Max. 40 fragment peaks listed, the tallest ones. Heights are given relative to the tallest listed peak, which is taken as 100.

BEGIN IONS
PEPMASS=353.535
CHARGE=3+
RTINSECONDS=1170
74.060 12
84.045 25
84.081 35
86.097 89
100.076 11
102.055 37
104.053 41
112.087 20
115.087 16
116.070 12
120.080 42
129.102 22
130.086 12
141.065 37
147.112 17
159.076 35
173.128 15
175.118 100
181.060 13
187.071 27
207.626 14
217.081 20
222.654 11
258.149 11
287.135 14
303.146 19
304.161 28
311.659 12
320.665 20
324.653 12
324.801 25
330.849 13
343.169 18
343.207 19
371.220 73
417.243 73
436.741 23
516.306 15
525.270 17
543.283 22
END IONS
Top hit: ADRVTVLER (98%)
PTMs: none
Elemental formula: C44H79N15O15
Calculated mass: 1057.5880 Da
Intensity explained: 49%
Bond coverage: 6 of 8
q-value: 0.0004
From protein: Biopolymer transport protein exbD (exbD, A0A0K2G8T1)
Residues: 93-101
Stretches of unproven order: A1-D2, V4-T5
Ions assigned:
y1 175.118
imm. L/I 86.097
y3 417.243
imm. E 102.055
a2 159.076
y2 304.161
b2 187.071
imm. E-H2O 84.045
b5 543.283
imm. R-NH3 112.087
b3 343.169
b5-H2O 525.270
y4 516.306
y2-NH3 287.135
imm. T 74.060

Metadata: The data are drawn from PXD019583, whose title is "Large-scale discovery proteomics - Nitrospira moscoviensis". Biological source: Nitrospira moscoviensis. The enzyme used for digestion was trypsin. These spectra were measured on Q Exactive.